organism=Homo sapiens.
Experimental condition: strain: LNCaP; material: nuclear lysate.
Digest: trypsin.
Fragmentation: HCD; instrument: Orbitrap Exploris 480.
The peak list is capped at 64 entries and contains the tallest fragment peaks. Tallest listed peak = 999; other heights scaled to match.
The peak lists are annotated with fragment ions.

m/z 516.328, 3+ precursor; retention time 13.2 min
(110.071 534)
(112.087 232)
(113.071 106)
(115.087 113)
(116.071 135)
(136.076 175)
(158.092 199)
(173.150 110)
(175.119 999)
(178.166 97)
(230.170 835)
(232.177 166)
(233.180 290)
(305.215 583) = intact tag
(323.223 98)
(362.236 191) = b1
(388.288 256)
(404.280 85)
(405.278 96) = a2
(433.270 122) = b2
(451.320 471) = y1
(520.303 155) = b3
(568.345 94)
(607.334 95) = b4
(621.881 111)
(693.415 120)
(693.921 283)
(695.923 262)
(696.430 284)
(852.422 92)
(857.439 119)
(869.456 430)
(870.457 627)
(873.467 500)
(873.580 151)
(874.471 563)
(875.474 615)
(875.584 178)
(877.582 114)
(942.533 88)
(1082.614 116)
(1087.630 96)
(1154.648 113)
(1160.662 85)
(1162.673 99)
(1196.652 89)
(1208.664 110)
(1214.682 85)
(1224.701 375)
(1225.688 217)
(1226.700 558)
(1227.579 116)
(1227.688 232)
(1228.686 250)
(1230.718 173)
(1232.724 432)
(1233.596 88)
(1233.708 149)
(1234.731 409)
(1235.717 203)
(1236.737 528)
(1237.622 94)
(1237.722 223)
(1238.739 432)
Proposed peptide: (tmtpro)-GASSGK(tmtpro)K(tmtpro) (prob. 0.90)
Modified residues: a TMTpro tag on the N-terminus, a TMTpro tag on K6 and a TMTpro tag on K7
Chemical formula: C49[13C]21H122N12[15N]6O19
Bond coverage: 5 of 6
Taxon: Homo sapiens